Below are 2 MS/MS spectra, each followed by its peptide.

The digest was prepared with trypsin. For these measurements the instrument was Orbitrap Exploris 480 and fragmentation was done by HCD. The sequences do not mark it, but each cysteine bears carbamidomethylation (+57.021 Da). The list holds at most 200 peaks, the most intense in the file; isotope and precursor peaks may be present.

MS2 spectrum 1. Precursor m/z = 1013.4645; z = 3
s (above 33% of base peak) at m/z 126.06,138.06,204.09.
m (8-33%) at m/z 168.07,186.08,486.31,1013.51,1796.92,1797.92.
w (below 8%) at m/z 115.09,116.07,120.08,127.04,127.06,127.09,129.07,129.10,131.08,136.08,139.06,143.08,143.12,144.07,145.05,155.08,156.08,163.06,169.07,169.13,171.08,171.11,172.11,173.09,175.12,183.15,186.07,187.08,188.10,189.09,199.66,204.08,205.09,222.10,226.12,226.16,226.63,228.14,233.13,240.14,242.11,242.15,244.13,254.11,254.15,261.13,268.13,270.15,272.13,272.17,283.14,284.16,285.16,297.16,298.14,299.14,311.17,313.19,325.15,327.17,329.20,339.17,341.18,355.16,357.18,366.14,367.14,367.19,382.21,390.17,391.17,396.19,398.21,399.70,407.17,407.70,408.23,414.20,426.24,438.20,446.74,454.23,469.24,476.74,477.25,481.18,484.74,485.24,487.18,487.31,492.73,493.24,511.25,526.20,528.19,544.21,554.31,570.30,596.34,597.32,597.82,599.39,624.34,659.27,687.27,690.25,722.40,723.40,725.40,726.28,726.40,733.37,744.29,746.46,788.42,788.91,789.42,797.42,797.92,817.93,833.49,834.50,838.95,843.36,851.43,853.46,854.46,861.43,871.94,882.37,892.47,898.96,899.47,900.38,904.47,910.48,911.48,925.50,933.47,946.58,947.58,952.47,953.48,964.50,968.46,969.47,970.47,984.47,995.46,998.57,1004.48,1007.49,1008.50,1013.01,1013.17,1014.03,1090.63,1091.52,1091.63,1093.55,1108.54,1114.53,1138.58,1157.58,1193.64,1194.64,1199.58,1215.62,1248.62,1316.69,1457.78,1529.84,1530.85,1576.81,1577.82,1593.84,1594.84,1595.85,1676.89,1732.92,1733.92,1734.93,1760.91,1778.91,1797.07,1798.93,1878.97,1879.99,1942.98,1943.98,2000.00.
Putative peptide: M(ox)IEN(HexNAc4Hex3Fuc1)GSLSFLPTLR, fairly confident
Annotation: 120.08 (F immonium) | 138.06 (HexNAc fragment) | 139.06 (HexNAc fragment 13C) | 144.07 (HexNAc fragment) | 168.07 (HexNAc-2H2O) | 169.07 (HexNAc-2H2O 13C) | 175.12 (y1) | 186.08 (HexNAc-H2O) | 187.08 (HexNAc-H2O 13C) | 204.09 (HexNAc) | 205.09 (HexNAc 13C) | 233.13 (a2) | 261.13 (b2) | 339.17 (IEN-H2O internal) | 357.18 (IEN internal) | 366.14 (HexHexNAc) | 367.14 (HexHexNAc 13C) | 414.20 (IENG internal) | 486.31 (y4) | 487.18 (b4-NH3) | 487.31 (y4 13C) | 528.19 (Hex2HexNAc) | 544.21 (b5-NH3) | 599.39 (y5) | 746.46 (y6) | 797.42 (Y0 2+) | 797.92 (Y0 2+ 13C) | 833.49 (y7) | 834.50 (y7 13C) | 898.96 (Y1 2+) | 899.47 (Y1 2+ 13C) | 1090.63 (y10) | 1091.63 (y10 13C) | 1593.84 (Y0) | 1594.84 (Y0 13C) | 1595.85 (Y0 13C2) | 1796.92 (Y1) | 1797.92 (Y1 13C) | 1798.93 (Y1 13C2) | 1942.98 (Y1+Fuc) | 1943.98 (Y1+Fuc 13C)

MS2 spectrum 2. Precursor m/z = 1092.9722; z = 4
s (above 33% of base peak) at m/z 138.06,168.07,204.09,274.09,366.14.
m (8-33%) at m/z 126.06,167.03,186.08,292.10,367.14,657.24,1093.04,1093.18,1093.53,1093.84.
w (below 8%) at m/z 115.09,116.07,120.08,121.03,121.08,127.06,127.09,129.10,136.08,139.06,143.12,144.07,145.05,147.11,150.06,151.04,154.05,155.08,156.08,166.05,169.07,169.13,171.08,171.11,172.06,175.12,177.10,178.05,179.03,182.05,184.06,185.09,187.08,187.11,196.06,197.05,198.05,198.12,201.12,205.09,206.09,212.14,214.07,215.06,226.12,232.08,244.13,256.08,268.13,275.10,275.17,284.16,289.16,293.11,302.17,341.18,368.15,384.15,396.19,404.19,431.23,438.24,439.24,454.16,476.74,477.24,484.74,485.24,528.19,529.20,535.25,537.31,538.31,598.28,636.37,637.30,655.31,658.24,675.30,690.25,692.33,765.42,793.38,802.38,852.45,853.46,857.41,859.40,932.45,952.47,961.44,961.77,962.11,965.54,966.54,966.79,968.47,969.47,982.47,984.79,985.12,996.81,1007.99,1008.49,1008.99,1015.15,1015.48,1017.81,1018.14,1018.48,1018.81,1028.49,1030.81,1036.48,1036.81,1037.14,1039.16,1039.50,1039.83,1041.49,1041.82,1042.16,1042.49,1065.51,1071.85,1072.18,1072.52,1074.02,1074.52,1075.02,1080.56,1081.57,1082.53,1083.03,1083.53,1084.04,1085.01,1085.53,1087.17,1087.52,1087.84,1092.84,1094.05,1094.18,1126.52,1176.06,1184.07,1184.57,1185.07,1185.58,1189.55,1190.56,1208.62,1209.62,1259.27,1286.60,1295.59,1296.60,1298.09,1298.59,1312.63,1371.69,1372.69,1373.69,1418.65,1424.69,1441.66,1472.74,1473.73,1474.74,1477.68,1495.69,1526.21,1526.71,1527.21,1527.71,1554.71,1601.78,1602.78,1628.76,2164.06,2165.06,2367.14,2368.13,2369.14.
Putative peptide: SITFNETYQDISEVVYGAK plus an N-glycan near 2205 Da; its composition is open, fairly confident
Annotation: 120.08 (F immonium) | 121.08 (F immonium 13C) | 129.10 (y1-H2O) | 136.08 (Y immonium) | 138.06 (HexNAc fragment) | 139.06 (HexNAc fragment 13C) | 144.07 (HexNAc fragment) | 147.11 (y1) | 168.07 (HexNAc-2H2O) | 169.07 (HexNAc-2H2O 13C) | 186.08 (HexNAc-H2O) | 187.08 (HexNAc-H2O 13C) | 201.12 (b2) | 204.09 (HexNAc) | 205.09 (HexNAc 13C) | 206.09 (HexNAc 13C2) | 274.09 (NeuAc-H2O) | 275.10 (NeuAc-H2O 13C) | 275.17 (y3) | 284.16 (b3-H2O) | 292.10 (NeuAc) | 293.11 (NeuAc 13C) | 366.14 (HexHexNAc) | 367.14 (HexHexNAc 13C) | 368.15 (HexHexNAc 13C2) | 438.24 (y4) | 439.24 (y4 13C) | 528.19 (Hex2HexNAc) | 529.20 (Hex2HexNAc 13C) | 537.31 (y5) | 538.31 (y5 13C) | 636.37 (y6) | 657.24 (HexHexNAcNeuAc) | 658.24 (HexHexNAcNeuAc 13C) | 692.33 (b6) | 765.42 (y7) | 852.45 (y8) | 853.46 (y8 13C) | 857.41 (Y2 3+) | 965.54 (y9) | 966.54 (y9 13C) | 1080.56 (y10) | 1081.57 (y10 13C) | 1082.53 (Y0 2+) | 1083.03 (Y0 2+ 13C) | 1083.53 (Y0 2+ 13C2) | 1084.04 (Y0 2+ 13C3) | 1184.07 (Y1 2+) | 1184.57 (Y1 2+ 13C) | 1185.07 (Y1 2+ 13C2) | 1185.58 (Y1 2+ 13C3) | 1208.62 (y11) | 1209.62 (y11 13C) | 1371.69 (y12) | 1372.69 (y12 13C) | 1373.69 (y12 13C2) | 1472.74 (y13) | 1473.73 (y13 13C) | 1474.74 (y13 13C2) | 1601.78 (y14) | 1602.78 (y14 13C) | 2164.06 (Y0) | 2165.06 (Y0 13C) | 2367.14 (Y1) | 2368.13 (Y1 13C) | 2369.14 (Y1 13C2)